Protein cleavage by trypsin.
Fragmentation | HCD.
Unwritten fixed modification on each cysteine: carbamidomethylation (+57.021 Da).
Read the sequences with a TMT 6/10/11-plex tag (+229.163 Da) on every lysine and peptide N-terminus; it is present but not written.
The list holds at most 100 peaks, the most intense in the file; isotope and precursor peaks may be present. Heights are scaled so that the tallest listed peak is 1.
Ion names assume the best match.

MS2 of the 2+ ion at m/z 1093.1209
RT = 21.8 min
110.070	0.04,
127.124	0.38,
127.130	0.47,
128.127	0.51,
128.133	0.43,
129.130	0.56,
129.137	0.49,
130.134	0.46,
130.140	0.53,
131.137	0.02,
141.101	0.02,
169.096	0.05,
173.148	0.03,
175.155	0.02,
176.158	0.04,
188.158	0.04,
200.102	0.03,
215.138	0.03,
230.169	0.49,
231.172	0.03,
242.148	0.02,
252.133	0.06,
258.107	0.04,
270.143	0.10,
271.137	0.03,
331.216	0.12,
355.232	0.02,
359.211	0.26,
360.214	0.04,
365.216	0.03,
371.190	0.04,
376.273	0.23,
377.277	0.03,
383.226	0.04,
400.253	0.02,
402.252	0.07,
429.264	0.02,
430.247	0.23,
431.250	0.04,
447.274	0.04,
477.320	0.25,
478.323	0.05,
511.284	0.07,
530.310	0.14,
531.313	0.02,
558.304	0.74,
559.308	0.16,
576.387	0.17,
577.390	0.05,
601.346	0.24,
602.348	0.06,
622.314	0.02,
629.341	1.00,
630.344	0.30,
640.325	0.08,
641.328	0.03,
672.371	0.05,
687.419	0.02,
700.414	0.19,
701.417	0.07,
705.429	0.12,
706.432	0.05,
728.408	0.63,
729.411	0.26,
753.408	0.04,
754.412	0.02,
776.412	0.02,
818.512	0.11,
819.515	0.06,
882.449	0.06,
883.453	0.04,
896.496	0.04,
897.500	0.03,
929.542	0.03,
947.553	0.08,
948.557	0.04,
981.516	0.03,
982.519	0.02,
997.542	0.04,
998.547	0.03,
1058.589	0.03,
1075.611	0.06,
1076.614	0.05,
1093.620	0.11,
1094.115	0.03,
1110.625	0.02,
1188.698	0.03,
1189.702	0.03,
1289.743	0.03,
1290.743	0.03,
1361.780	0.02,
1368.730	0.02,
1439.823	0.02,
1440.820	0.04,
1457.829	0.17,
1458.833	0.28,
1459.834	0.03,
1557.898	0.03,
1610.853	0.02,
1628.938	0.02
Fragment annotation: 127.124 tag reporter, 127.130 tag reporter, 128.127 tag reporter, 128.133 tag reporter, 129.130 tag reporter, 129.137 tag reporter, 130.134 tag reporter, 130.140 tag reporter, 131.137 tag reporter, 141.101 int(PA-CO), 169.096 int(PA), 200.102 int(AQ), 215.138 int(TL), 230.169 cleaved tag, 231.172 cleaved tag isotope, 242.148 int(LQ), 252.133 int(PAT-H2O), 258.107 int(QE), 270.143 int(PAT), 271.137 int(AQA), 331.216 a1, 359.211 b1, 360.214 b1 isotope, 371.190 int(LQE), 376.273 y1, 377.277 y1 isotope, 383.226 int(PATL), 402.252 a2, 430.247 b2, 431.250 b2 isotope, 477.320 y2, 478.323 y2 isotope, 511.284 int(PATLQ), 530.310 a3, 531.313 a3 isotope, 558.304 b3, 559.308 b3 isotope, 576.387 y3, 577.390 y3 isotope, 601.346 a4, 602.348 a4 isotope, 629.341 b4, 630.344 b4 isotope, 640.325 int(PATLQE), 641.328 int(PATLQE) isotope, 687.419 y4-H2O, 700.414 a5, 701.417 a5 isotope, 705.429 y4, 706.432 y4 isotope, 728.408 b5, 729.411 b5 isotope, 818.512 y5, 819.515 y5 isotope, 896.496 b7, 897.500 b7 isotope, 929.542 y6-H2O, 947.553 y6, 948.557 y6 isotope, 997.542 b8, 998.547 b8 isotope, 1058.589 y7-NH3, 1075.611 y7, 1076.614 y7 isotope, 1110.625 b9, 1188.698 y8, 1189.702 y8 isotope, 1289.743 y9, 1290.743 y9 isotope, 1439.823 y11-H2O, 1457.829 y11, 1458.833 y11 isotope, 1459.834 y11 2nd isotope
Candidates, best first:
1. EAQAVPATLQELEVTK | 99%
PTMs: only the fixed ones; Formula: C91[13C]8H167N21[15N]2O31; Monoisotopic mass: 2184.2407 Da; Precursor mass error: -6.2 ppm; Explained intensity: 93%; Cleavages seen: 14 of 15; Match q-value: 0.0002; Measured neutral mass: 2184.227 Da; Order taken from the database: P6-A7